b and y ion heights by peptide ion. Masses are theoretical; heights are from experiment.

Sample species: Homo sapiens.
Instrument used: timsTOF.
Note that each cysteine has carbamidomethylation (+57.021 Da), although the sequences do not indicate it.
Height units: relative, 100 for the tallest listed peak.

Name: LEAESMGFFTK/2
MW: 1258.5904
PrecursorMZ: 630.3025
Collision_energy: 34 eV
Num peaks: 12
243.134 67 b2
314.171 84 b3
395.229 78 y3
530.246 56 b5
542.297 100 y4
599.319 52 y5
718.308 59 b7
730.359 97 y6
817.391 100 y7
946.434 88 y8
1017.471 45 y9
1146.514 12 y10

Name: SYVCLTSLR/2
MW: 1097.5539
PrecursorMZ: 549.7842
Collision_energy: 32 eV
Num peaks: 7
251.103 51 b2
350.171 38 b3
476.283 47 y4
510.202 51 b4
589.367 56 y5
749.397 100 y6
848.466 30 y7

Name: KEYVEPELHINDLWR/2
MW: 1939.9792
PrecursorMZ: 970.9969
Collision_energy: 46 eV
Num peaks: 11
474.282 38 y3
520.277 80 b4
589.309 48 y4
649.319 37 b5
703.352 28 y5
816.436 100 y6
953.495 32 y7
988.499 19 b8
1066.579 55 y8
1292.675 18 y10
1421.717 9 y11

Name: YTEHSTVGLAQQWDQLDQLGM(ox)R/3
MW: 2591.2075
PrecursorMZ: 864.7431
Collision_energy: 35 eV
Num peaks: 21
379.176 89 y3
492.260 53 y4
530.259 72 b10++
594.288 83 b11++
620.318 50 y5
658.318 65 b12++
703.330 85 y11++
719.299 26 b6
735.345 64 y6
751.357 67 b13++
808.871 80 b14++
848.429 37 y7
859.420 100 y14++
872.900 42 b15++
929.442 54 b16++
988.473 69 b9
1050.985 88 b18++
1091.515 65 y9
1187.569 11 b11
1209.555 35 b21++
1277.594 24 y10

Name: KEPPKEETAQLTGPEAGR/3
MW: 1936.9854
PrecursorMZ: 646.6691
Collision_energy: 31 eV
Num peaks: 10
265.140 100 y5++
452.250 33 b4
529.273 83 y5
586.294 35 y6
626.333 52 b11++
687.342 26 y7
800.426 34 y8
840.931 45 y16++
928.485 14 y9
1251.658 24 b11

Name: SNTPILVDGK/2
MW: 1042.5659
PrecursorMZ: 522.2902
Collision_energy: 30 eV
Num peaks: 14
202.082 15 b2
204.134 12 y2
303.130 14 b3
319.161 32 y3
400.183 8 b4
418.230 23 y4
513.267 5 b5
531.314 42 y5
626.351 8 b6
644.398 19 y6
725.419 5 b7
741.451 100 y7
842.498 28 y8
956.541 9 y9

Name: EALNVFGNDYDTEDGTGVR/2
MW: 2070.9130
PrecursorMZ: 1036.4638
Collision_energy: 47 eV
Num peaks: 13
428.214 41 b4
489.278 59 y5
527.282 100 b5
604.305 40 y6
674.351 44 b6
733.348 76 y7
834.395 64 y8
845.415 9 b8
949.422 70 y9
1112.485 39 y10
1227.512 72 y11
1398.577 50 y13
1545.645 70 y14

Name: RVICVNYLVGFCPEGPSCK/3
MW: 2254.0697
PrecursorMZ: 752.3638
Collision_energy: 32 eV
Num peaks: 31
371.705 66 b6++
387.676 47 y7++
394.175 32 y3
453.237 51 b7++
467.691 93 y8++
491.228 32 y4
509.779 39 b8++
529.292 37 b4
541.226 33 y9++
548.250 12 y5
559.313 100 b9++
569.736 77 y10++
587.824 30 b10++
619.271 54 y11++
628.360 21 b5
661.358 78 b11++
675.813 29 y12++
677.292 35 y6
741.373 27 b12++
742.403 71 b6
757.344 11 y13++
774.345 81 y7
905.466 71 b7
934.376 6 y8
1018.550 24 b8
1081.444 6 y9
1117.619 6 b9
1138.466 29 y10
1174.640 5 b10
1237.534 30 y11
1321.708 6 b11

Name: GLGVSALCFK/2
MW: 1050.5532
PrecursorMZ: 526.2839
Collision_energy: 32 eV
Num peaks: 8
294.181 52 y2
454.212 70 y3
485.272 47 b6
567.296 40 y4
638.333 68 y5
725.365 100 y6
824.433 39 y7
881.455 56 y8

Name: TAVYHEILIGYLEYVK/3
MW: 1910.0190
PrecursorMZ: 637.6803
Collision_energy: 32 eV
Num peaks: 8
538.287 49 y4
572.283 60 b5
651.371 83 y5
814.409 26 b7
814.435 31 y6
871.456 100 y7
927.493 72 b8
1040.578 80 b9

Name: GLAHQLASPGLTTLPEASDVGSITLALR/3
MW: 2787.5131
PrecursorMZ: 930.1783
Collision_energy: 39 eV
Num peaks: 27
466.751 51 b10++
507.267 91 b5
523.293 83 b11++
573.372 66 y5
573.817 95 b12++
601.841 68 y12++
624.341 84 b13++
680.883 18 b14++
686.456 38 y6
691.389 68 b7
714.888 73 y14++
729.409 72 b15++
773.488 67 y7
778.421 50 b8
821.954 47 y16++
830.509 66 y8
872.478 47 y17++
930.479 76 b19++
932.495 51 b10
980.013 17 b20++
1044.605 63 y10
1045.579 29 b11
1146.627 36 b12
1202.674 48 y12
1215.647 100 b25++
1360.758 27 b14
1428.769 75 y14

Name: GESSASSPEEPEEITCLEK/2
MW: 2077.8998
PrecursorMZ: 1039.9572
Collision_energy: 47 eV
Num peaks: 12
389.239 82 y3
432.173 81 b5
519.205 78 b6
549.270 79 y4
606.237 87 b7
650.318 100 y5
763.402 94 y6
832.332 57 b9
892.444 78 y7
1118.540 12 y9
1247.582 36 y10
1473.678 17 y12

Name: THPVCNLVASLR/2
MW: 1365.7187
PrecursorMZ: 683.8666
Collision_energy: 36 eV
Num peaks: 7
239.114 100 b2
336.167 38 b3
435.235 95 b4
921.461 50 b8
932.498 54 y8
1031.567 56 y9
1128.619 85 y10

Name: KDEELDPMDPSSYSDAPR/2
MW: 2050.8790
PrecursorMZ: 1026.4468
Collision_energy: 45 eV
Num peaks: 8
343.209 63 y3
502.214 94 b4
615.298 51 b5
730.325 100 b6
827.378 23 b7
979.448 63 y9
1073.446 21 b9
1322.568 21 y12